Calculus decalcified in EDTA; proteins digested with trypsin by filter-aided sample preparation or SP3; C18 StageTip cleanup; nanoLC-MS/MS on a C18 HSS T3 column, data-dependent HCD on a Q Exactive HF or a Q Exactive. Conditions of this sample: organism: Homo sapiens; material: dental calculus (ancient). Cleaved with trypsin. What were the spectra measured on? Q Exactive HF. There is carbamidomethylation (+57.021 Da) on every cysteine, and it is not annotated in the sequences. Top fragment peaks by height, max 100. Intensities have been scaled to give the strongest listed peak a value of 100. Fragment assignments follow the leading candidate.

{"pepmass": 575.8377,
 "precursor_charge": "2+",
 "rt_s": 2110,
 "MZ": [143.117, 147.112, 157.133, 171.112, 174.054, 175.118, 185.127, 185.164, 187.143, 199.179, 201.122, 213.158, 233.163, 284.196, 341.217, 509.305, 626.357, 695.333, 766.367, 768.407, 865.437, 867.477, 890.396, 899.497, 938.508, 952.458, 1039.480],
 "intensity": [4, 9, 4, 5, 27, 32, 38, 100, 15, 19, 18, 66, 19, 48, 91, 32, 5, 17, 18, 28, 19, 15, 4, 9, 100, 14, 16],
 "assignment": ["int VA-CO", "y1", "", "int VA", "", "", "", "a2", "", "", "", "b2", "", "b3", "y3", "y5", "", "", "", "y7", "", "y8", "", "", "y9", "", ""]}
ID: LVAVMQPAPPK
Match probability: 0.99
PTMs: none
Theoretical neutral mass: 1149.6580 Da
Mass error: +2.5 ppm
Intensity explained: 64%
Backbone bonds with an ion: 6 of 10
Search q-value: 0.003
Precursor neutral mass: 1149.661 Da